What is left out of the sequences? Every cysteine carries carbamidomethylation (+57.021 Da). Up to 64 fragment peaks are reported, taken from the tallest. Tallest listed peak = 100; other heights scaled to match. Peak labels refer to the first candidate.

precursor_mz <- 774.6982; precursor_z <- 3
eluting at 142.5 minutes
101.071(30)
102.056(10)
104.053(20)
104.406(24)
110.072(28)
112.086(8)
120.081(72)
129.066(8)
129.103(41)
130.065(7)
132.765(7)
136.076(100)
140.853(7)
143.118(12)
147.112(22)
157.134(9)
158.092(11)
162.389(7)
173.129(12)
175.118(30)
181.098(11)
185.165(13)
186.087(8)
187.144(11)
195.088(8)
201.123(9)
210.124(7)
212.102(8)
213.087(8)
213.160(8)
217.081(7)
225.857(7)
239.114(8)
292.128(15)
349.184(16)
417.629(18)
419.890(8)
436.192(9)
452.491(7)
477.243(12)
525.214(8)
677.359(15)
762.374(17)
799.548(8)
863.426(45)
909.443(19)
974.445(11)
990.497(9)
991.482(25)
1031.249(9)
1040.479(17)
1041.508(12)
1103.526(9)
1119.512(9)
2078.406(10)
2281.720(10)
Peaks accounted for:
175.118  y1 +R
349.184  y3 +SS
477.243  y4 +Q
677.359  y6 +SI
863.426  y8 +GE
991.482  y9 +Q
762.374  b7
909.443  b8 +F
1040.479  b9 +M
158.092  y1-17
974.445  y9-17
120.081  b2-18^2
129.066  internal AG
173.129  internal SI-28
186.087  internal QG
201.123  internal SI
217.081  internal ES
292.128  internal YQ
101.071  imm(Q)
102.056  imm(E)
104.053  imm(M)
112.086  imm(R-17)
136.076  imm(Y)
Candidates, best first:
  KQDYAGVFMYQQGESIQSSR - 0.90
Theoretical neutral mass: 2321.0746 Da; Backbone bonds with an ion: 9 of 19; Source protein: Sigma E factor negative regulatory protein ResB (L490_3526, A0ABR4RJD7); Neutral mass: 2321.073 Da; Order taken from the database: K1-V7, Y10-Q11, G13-E14, S15-I16

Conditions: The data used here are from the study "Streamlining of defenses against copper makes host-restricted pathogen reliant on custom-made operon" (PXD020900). Sample source (organism): Bordetella bronchiseptica. Conditions of this sample: material: cells; medium: Stainer-Scholte medium. Protease: trypsin. Acquisition was done on Q Exactive.